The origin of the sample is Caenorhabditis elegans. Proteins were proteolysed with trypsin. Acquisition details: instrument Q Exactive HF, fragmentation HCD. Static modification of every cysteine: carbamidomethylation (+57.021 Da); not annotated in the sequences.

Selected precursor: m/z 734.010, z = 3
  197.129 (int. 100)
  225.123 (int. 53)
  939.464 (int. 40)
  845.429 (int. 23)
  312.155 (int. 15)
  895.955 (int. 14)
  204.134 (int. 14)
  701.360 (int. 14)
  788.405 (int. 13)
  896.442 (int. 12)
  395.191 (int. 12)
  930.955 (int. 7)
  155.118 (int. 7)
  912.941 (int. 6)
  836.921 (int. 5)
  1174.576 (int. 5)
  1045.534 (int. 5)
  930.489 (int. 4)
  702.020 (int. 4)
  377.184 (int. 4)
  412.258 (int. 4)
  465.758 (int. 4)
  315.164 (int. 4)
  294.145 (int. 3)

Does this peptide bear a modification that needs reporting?
Modified: yes (acetylation on the N-terminus and phosphorylation on S1).

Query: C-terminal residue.
K (lysine).

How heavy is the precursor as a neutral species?
2199.008 Da, from (m/z − 1.00728) × 3.

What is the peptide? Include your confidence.
- [Acetyl]-S[Phospho]LSTNSSVKEDEAQRIEGK (very likely, 95%)
- [Acetyl]-SLS[Phospho]TNSSVKEDEAQRIEGK (long shot, 5%)

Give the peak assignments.
y2+ (204.134), b2-H3PO4+ (225.123), b3-H3PO4+ (312.155), y3-H2O+ (315.164), y8++ (465.758), y12++ (701.360), y14++ (788.405), y15-NH3++ (836.921), y15++ (845.429), y16++ (895.955), y8+ (930.489), y17-NH3++ (930.955), y17++ (939.464), y9+ (1045.534), y10+ (1174.576)

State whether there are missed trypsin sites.
2 altogether: after K9 and R15.